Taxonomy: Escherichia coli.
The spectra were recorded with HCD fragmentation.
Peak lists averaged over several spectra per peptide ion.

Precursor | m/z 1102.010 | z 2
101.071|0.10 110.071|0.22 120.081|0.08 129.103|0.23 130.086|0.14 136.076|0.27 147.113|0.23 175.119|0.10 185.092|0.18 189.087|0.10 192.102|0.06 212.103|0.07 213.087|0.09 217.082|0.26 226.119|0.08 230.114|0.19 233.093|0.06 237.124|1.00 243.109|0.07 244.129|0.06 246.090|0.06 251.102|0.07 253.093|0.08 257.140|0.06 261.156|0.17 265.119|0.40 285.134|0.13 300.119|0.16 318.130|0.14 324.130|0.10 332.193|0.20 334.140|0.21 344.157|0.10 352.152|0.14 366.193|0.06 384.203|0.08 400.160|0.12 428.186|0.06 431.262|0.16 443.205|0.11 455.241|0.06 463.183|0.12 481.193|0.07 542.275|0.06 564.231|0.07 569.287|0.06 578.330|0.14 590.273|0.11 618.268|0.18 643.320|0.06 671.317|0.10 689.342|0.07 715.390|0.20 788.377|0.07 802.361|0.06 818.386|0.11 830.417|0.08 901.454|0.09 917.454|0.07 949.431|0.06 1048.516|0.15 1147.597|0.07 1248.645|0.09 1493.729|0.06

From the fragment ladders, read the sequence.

The precursor m/z of 1102.010 at charge 2+ translates to a neutral mass of 2202.005 Da.

y series from the C-terminal end, starting value H2O + H+ (19.018):
y1 147.113: +128.095 = K
y2 261.156: +114.043 = N
y3 332.193: +71.037 = A
y4 431.262: +99.069 = V
y5 578.330: +147.068 = F
y6 715.390: +137.060 = H
y7 830.417: +115.027 = D
y8 901.454: +71.037 = A
y9 1048.516: +147.062 = F
y10 1147.597: +99.081 = V
y11 1248.645: +101.048 = T
y13 1493.729: +245.084 = perhaps M + N (order unknown)
What is left from the last y ion to MH+: 709.28 = a stretch of undetermined residues

b series, read from the N-terminus, beginning at a proton (1.007):
b2 265.119: +264.112 = perhaps T + Y (order unknown)
b3 352.152: +87.033 = S
b4 481.193: +129.041 = E

b 481.193 plus y 1493.729 differs from the neutral mass plus two protons by 229.10 = perhaps Q + T (order unknown)

The steps fix <gap 264.112>SE<gap 229.10><gap 245.084>TVFADHFVANK, where a mass stands for residues that they leave open.

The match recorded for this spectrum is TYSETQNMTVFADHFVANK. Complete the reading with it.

264.112 Da is TY, whose residues add up to 264.111.
229.10 Da is TQ, whose residues add up to 229.106.
245.084 Da is NM, whose residues add up to 245.083.
The whole peptide comes to 2202.005 Da, against 2202.005 measured.

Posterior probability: 0.99
Peak annotations:
* 147.113 = y1
* 261.156 = y2
* 332.193 = y3
* 431.262 = y4
* 578.330 = y5
* 715.390 = y6
* 830.417 = y7
* 901.454 = y8
* 1048.516 = y9
* 1147.597 = y10
* 1248.645 = y11
* 1493.729 = y13
* 265.119 = b2
* 352.152 = b3
* 481.193 = b4
* 129.103 = y1-H2O
* 130.086 = y1-NH3
* 244.129 = y2-NH3
* 334.140 = b3-H2O
* 463.183 = b4-H2O
* 564.231 = b5-H2O
* 237.124 = a2
* 189.087 = SE-CO internal
* 212.103 = TQ-H2O internal
* 217.082 = SE internal
* 230.114 = TQ internal
* 233.093 = MT internal
* 243.109 = QN internal
* 246.090 = NM internal
* 251.102 = YS internal
* 253.093 = DH internal
* 257.140 = HF-CO internal
* 285.134 = HF internal
* 300.119 = SET-H2O internal
* 318.130 = SET internal
* 324.130 = ADH internal
* 344.157 = TQN internal
* 384.203 = HFV internal
* 400.160 = DHF internal
* 455.241 = HFVA internal
* 101.071 = Imm-Q
* 110.071 = Imm-H
* 120.081 = Imm-F
* 136.076 = Imm-Y